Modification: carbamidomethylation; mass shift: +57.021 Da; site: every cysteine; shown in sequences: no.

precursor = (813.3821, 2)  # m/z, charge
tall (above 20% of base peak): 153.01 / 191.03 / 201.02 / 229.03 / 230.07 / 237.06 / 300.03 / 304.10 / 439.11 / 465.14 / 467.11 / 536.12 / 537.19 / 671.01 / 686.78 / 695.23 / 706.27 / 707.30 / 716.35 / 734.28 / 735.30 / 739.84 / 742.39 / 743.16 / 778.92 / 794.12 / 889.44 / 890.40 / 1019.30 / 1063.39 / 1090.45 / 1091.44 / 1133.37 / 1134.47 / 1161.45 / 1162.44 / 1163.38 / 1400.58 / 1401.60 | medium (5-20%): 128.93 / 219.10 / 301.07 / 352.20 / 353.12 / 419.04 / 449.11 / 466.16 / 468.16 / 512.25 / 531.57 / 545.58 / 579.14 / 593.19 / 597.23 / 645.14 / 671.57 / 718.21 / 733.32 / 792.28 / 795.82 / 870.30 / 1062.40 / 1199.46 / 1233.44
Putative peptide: ANSGHPGLPMGAAPMAF
Assignment confidence: very strong, 99%
Modified residues: none | Calculated monoisotopic mass: 1624.7490 Da | Mass error: +0.4 ppm | Intensity explained: 37% | Bond coverage: 7 of 16 | Protein's organism: Trichodesmium erythraeum | Observed mass: 1624.750 Da | Cleavage: one end was not made by the enzyme
Peaks accounted for:
ion	m/z
y2-H2O	219.10
y2	237.06
a5	439.11
b5-H2O	449.11
y4	465.14
y4 isotope	466.16
b5	467.11
b5 isotope	468.16
y5	536.12
a7	593.19
b15++	695.23
b8-H2O	716.35
b8	734.28
b8 isotope	735.30
b11	1019.30
y11	1062.40
b12	1090.45
b12 isotope	1091.44
b13	1161.45

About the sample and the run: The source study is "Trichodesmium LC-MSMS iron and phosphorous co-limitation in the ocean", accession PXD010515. The sample was prepared from Trichodesmium erythraeum IMS101. The sample: strain: IMS101. The protease used was trypsin. These spectra were measured on Orbitrap Fusion. Low-resolution MS/MS; allow 0.5 m/z on fragment masses.